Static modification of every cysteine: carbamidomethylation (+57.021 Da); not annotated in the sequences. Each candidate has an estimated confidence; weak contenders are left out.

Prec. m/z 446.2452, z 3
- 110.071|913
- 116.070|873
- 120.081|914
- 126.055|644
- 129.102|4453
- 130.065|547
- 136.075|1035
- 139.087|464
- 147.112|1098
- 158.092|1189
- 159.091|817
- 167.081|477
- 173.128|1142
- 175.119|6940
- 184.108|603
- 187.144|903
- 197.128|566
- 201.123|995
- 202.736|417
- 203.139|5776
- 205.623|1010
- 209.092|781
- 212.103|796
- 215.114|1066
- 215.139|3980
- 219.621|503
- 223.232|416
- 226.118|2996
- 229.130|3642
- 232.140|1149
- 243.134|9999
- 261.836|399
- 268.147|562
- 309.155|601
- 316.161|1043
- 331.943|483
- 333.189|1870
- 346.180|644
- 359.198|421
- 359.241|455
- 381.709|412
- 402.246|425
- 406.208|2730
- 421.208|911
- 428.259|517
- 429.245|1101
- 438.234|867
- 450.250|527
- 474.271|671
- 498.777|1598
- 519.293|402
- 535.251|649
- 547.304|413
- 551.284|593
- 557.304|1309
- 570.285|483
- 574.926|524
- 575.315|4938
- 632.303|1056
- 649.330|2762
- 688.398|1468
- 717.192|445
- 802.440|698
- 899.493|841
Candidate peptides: {"DKPPPNIELTGR": 0.98}
Chemical formula: C58H97N17O19 | Monoisotopic mass: 1335.7147 Da | Explained intensity: 64% | Precursor neutral mass: 1335.714 Da | Order taken from the database: D1-K2, E8-L9
Fragment matches: 158.092 y1-NH3, 175.119 y1, 184.108 PN-CO internal, 187.144 LT-CO internal, 197.128 LT-H2O internal, 212.103 PN internal, 215.114 y2-NH3, 215.139 LT internal, 219.621 b4(2+), 226.118 b2-H2O, 232.140 y2, 243.134 IE internal, 268.147 b5(2+), 309.155 PPN internal, 316.161 y3-NH3, 333.189 y3, 381.709 b7(2+), 406.208 PPPN internal, 421.208 b4-NH3, 428.259 y4-H2O, 429.245 y4-NH3, 438.234 b4, 450.250 y8(2+), 498.777 y9(2+), 519.293 PPPNI internal, 547.304 y10(2+), 551.284 PPNIE internal, 557.304 y5-H2O, 575.315 y5, 632.303 b6-NH3, 649.330 b6, 688.398 y6, 802.440 y7, 899.493 y8

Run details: Proteins were cut into peptides with trypsin. Tandem mass spectra were obtained on Q Exactive.